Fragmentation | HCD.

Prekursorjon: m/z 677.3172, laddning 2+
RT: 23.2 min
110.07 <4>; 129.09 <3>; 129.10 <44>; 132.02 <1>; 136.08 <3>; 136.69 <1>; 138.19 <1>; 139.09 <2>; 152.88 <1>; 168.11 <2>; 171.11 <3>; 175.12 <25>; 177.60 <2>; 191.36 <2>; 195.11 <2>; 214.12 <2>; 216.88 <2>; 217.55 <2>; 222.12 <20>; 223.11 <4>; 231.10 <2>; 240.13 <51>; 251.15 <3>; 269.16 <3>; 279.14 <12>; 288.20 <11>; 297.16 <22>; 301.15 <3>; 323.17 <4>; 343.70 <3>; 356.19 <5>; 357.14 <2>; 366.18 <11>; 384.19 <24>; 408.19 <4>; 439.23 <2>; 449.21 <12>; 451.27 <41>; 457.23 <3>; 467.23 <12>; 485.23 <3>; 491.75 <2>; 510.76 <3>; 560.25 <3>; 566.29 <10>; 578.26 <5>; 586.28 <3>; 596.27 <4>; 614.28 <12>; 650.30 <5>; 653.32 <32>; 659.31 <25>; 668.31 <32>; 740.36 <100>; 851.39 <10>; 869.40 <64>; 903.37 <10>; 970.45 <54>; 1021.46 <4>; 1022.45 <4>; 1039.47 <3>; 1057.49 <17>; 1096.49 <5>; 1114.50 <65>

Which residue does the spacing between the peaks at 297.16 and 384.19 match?
The interval measures 87.03 and matches serine (S), residue mass 87.03.

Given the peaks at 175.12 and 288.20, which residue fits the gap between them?
It works out to 113.08, which fits leucine or isoleucine (L/I) (residue mass 113.08).

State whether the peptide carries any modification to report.
Yes; cyclisation to pyroglutamate on the N-terminus.

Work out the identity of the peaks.
175.12 (y1) | 288.20 (y2) | 451.27 (y3) | 566.29 (y4) | 653.32 (y5) | 740.36 (y6) | 869.40 (y7) | 970.45 (y8) | 1057.49 (y9) | 1114.50 (y10) | 240.13 (b2) | 297.16 (b3) | 384.19 (b4) | 485.23 (b5) | 614.28 (b6) | 903.37 (b9) | 851.39 (y7-H2O) | 1039.47 (y9-H2O) | 1096.49 (y10-H2O) | 222.12 (b2-H2O) | 223.11 (b2-NH3) | 279.14 (b3-H2O) | 366.18 (b4-H2O) | 467.23 (b5-H2O) | 596.27 (b6-H2O) | 269.16 (a3) | 356.19 (a4) | 586.28 (a6) | 668.31 (parent-H2O^2) | 231.10 (int. TE) | 136.08 (immonium Y)

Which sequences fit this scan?
(pyro)-QKGSTESSDYLR 99%

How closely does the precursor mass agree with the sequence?
Since the calculated m/z is 677.3177, the error works out to -0.7 ppm.

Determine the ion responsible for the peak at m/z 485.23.
Ion: b5. m/z: 485.23. Corresponds to the first 5 residues (QKGST), charge 1+.

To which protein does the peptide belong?
Protein FAM90A1 (FAM90A1, Q86YD7), residues 133 to 144.

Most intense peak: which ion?
It is y6 at m/z 740.36: the last 6 residues (SSDYLR), charge 1+.